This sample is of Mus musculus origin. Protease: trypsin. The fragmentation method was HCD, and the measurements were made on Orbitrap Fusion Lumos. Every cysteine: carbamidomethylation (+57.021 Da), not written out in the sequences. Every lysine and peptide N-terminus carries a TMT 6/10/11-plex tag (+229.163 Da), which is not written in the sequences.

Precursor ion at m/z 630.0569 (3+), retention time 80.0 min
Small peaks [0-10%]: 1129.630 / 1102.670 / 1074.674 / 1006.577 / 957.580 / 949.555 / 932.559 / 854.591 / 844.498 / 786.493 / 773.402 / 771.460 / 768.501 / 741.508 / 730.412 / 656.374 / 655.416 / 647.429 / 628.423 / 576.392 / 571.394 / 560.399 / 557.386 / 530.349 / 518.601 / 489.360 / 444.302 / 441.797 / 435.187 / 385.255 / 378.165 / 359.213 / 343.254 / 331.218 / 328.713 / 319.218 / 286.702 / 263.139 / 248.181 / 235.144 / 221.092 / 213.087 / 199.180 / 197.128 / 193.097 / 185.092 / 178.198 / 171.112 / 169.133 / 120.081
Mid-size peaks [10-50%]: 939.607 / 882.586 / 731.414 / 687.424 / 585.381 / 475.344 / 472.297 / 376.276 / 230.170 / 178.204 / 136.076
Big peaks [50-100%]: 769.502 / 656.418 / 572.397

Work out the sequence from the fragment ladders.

The precursor sits at m/z 630.0569 with charge 3+, so the neutral mass is 1887.149 Da.

y ladder from the C-terminus, baseline water + proton = 19.018:
y1 376.276: +357.258 = K(+229.16)
y2 475.344: +99.068 = V
y3 572.397: +97.053 = P
y4 687.424: +115.027 = D
y5 786.493: +99.069 = V
y6 949.555: +163.062 = Y
y7 1006.577: +57.022 = G
Gap from the last y ion to MH+: 881.58 = residues not identified by this step

b ladder, starting at 1.007 for a proton, read from the N-terminus:
b1 359.213: +358.206 = E with the terminal +229.16
b2 472.297: +113.084 = L/I
b3 585.381: +113.084 = L/I
b4 656.418: +71.037 = A
b5 769.502: +113.084 = L/I
b6 882.586: +113.084 = L/I
b7 939.607: +57.021 = G
b8 1102.670: +163.063 = Y

EILALIGYVDPVK is the matched peptide, and its calculated mass is 1887.149 Da. The mass differences alone cannot distinguish L from I.

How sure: 99%
Matched peaks: 136.076 is Imm-Y, 169.133 is internal PV-CO, 171.112 is internal IG, 185.092 is internal DP-CO, 193.097 is internal GY-CO, 197.128 is internal PV, 213.087 is internal DP, 221.092 is internal GY, 230.170 is cleaved tag, 235.144 is internal YV-CO, 263.139 is internal YV, 286.702 is y3++, 331.218 is a1, 359.213 is b1, 376.276 is y1, 378.165 is internal YVD, 435.187 is internal GYVD, 444.302 is a2, 472.297 is b2, 475.344 is y2, 557.386 is a3, 572.397 is y3, 585.381 is b3, 628.423 is a4, 656.418 is b4, 687.424 is y4, 741.508 is a5, 769.502 is b5, 786.493 is y5, 854.591 is a6, 882.586 is b6, 939.607 is b7, 949.555 is y6, 1006.577 is y7, 1074.674 is a8, 1102.670 is b8